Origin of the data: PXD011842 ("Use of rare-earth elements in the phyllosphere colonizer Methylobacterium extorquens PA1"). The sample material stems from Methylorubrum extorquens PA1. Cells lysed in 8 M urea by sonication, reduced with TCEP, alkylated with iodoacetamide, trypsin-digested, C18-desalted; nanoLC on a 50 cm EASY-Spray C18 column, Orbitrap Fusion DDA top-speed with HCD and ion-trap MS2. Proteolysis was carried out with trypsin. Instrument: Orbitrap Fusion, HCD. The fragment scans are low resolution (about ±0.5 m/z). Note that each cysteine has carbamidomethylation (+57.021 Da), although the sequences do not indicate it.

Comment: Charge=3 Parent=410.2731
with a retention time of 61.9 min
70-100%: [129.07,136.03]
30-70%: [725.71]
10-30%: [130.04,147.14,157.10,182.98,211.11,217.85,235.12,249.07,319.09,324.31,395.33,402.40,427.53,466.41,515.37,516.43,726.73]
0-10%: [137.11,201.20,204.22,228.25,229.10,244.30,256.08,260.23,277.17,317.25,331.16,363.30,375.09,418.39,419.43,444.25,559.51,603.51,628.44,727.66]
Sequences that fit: {"IYVKPLLAALK": "high"}
Mods: none
Formula: C61H105N13O13
Theoretical neutral mass: 1227.7955 Da
Precursor mass error: +1.6 ppm
Intensity explained: 54%
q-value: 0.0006
Taxon: Methylorubrum extorquens
Precursor neutral mass: 1227.797 Da
Residues whose order the peaks leave open: I1-Y2
Interpreted peaks:
129.07 y1-H2O+
136.03 Imm-Y
725.71 y7+
147.14 y1+
402.40 y4+
726.73 y7+ 13C
515.37 y5+
427.53 y8++
331.16 y3+
260.23 y2+
363.30 y7++
277.17 b2+
628.44 y6+
418.39 y8-H2O++